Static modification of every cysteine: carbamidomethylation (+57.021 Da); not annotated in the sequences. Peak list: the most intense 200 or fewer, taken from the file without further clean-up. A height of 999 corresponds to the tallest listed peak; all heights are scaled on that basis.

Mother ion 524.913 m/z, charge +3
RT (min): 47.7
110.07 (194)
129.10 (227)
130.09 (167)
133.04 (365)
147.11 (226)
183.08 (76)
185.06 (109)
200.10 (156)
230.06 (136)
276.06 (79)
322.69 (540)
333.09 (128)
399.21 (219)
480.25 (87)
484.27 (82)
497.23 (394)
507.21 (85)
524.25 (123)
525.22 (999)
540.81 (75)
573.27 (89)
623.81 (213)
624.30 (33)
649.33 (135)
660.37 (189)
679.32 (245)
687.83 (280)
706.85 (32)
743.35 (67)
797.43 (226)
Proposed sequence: CDGCIAVHSQQAVK
Conf.: 0.99
Modified residues: only the fixed ones | Elemental formula: C63H105N21O22S2 | Calculated monoisotopic mass: 1571.7184 Da | Share of listed intensity explained: 42% | Source protein: Carboxymuconolactone decarboxylase-like domain-containing protein (PP_2422, Q88K69) | Protein positions: 65-78 | Observed mass: 1571.717 Da | Residues the ladder does not order: A6-V7, S9-V13
Fragment ions: y1 147.11, y6 660.37, y7 797.43, y7++ 399.21, y9++ 484.27, y10++ 540.81, y12++ 649.33, y13++ 706.85, b2 276.06, b3 333.09, y1-H2O 129.10, y1-NH3 130.09, a1 133.04, QA internal 200.10, Imm-H 110.07

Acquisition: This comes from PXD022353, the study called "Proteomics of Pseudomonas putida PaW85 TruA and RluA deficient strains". Material from Pseudomonas putida KT2440 was analysed. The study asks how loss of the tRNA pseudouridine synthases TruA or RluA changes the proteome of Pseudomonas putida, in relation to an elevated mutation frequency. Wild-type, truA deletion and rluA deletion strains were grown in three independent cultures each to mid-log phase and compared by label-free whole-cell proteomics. Conditions of this sample: strain: PaW85 (KT2440 isogenic); material: whole cells; genotype: truA deletion; medium: M9 glucose + casamino acids; time: mid-log phase. The enzyme used for digestion was trypsin. Instrument for these spectra: LTQ Orbitrap XL.